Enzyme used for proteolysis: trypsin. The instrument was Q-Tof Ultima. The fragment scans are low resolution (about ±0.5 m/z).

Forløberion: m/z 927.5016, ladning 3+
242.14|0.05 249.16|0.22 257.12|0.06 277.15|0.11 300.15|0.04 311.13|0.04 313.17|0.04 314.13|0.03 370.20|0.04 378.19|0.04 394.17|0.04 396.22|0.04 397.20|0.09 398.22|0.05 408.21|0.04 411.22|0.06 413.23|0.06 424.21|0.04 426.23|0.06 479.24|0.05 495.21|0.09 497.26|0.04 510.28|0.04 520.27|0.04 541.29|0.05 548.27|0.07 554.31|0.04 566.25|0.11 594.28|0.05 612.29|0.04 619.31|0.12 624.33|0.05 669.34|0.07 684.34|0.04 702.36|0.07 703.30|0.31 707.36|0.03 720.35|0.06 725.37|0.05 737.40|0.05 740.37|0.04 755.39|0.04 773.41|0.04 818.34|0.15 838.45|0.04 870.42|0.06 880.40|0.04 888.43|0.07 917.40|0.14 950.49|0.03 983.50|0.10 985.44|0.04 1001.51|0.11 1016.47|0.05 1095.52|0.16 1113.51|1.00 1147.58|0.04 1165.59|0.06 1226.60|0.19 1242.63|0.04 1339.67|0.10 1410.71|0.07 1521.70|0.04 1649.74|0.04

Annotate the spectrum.
y3	394.17
y4	495.21
y5	566.25
y6	703.30
y7	818.34
y8	917.40
y9	1016.47
y10	1113.51
y11	1226.60
y12	1339.67
y13	1410.71
b2	277.15
b3	378.19
b7	702.36
b8	773.41
b9	888.43
b10	1001.51
b12	1242.63
y5-H2O	548.27
y10-H2O	1095.52
b7-H2O	684.34
b8-H2O	755.39
b9-H2O	870.42
b10-H2O	983.50
a2	249.16

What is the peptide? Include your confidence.
1. LYTGGPIADILQQALLPVVDHATC[Carbamidomethyl]SK 99%

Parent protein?
Elastase 2 like (LOC115584357, A0A671X6W7), residues 162 to 187.

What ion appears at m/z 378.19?
m/z 378.19 corresponds to b3, i.e. the first 3 residues (LYT), charge 1+.

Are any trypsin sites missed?
There are none.